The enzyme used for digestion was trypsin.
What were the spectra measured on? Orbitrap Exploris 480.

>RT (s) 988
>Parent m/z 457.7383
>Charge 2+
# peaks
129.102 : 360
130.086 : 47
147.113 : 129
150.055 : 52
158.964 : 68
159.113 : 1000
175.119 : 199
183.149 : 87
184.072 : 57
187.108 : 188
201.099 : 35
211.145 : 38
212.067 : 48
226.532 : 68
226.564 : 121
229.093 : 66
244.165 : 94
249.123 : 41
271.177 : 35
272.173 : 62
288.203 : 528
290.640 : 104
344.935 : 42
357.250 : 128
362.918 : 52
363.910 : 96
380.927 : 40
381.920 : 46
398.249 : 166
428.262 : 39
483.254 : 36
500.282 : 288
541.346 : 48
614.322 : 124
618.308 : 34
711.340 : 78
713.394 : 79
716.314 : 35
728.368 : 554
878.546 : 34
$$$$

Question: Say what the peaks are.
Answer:
175.119 → y1 +R
288.203 → y2 +L
500.282 → y4 +PD
614.322 → y5 +N
728.368 → y6 +N
187.108 → b2 +SV
271.177 → y2-NH3
483.254 → y4-NH3
711.340 → y6-NH3
159.113 → a2
201.099 → int(NN-CO)
229.093 → int(NN)

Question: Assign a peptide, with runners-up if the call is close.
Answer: SVNNPDLR
Chance of being right: 99%

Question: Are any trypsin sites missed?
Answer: No, none.

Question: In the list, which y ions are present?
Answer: y1, y2, y4, y5 and y6.